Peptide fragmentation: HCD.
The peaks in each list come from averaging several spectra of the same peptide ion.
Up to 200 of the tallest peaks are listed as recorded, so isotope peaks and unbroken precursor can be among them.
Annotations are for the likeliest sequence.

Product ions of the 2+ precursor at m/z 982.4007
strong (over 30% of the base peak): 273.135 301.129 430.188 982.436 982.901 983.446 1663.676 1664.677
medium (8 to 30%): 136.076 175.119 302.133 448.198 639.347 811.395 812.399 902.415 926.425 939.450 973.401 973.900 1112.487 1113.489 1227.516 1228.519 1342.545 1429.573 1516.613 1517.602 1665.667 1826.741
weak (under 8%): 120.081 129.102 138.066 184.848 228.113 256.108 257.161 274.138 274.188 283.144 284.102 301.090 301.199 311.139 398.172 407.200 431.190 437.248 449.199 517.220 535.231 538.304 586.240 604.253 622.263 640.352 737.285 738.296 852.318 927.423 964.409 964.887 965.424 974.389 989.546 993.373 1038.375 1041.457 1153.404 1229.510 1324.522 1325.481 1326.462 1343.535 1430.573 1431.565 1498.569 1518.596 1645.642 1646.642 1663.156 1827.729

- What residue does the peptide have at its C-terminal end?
  Arginine, written R.

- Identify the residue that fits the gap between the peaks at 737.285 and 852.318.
  The two peaks differ by 115.033; this matches aspartate (D), residue mass 115.027.

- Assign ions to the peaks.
  175.119 y1, 274.188 y2, 437.248 y3, 538.304 y4, 639.347 y5, 811.395 y7, 926.425 y8, 1041.457 y9, 1112.487 y10, 1227.516 y11, 1342.545 y12, 1429.573 y13, 1516.613 y14, 1663.676 y15, 1826.741 y16, 301.129 b2, 448.198 b3, 535.231 b4, 622.263 b5, 737.285 b6, 852.318 b7, 1038.375 b9, 1153.404 b10, 257.161 y2-17, 1324.522 y12-18, 430.188 b3-18, 517.220 b4-18, 604.253 b5-18, 273.135 a2, 973.401 parent-18^2+, 283.144 int. YF-28, 311.139 int. YF, 398.172 int. YFS, 120.081 imm F, 136.076 imm Y, 274.138 a2 iso1, 302.133 b2 iso1, 431.190 b3-18 iso1, 449.199 b3 iso1, 640.352 y5 iso1, 738.296 b6 iso1, 812.399 y7 iso1, 927.423 y8 iso1, 973.900 parent-18^2+ iso1, 974.389 parent-18^2+ iso2, 1113.489 y10 iso1, 1228.519 y11 iso1, 1229.510 y11 iso2, 1343.535 y12 iso1, 1430.573 y13 iso1, 1431.565 y13 iso2, 1517.602 y14 iso1, 1518.596 y14 iso2, 1664.677 y15 iso1, 1665.667 y15 iso2, 1827.729 y16 iso1

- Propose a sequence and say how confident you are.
  HYFSSN(deam)DADDGDTTYVR [0.99]

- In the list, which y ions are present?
  y1, y2, y3, y4, y5, y7, y8, y9, y10, y11, y12, y13, y14, y15 and y16.

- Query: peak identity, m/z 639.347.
  The peak at m/z 639.347 is the ion y5, which here means the last 5 residues (TTYVR), charge 1+.

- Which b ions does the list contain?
  b2, b3, b4, b5, b6, b7, b9 and b10.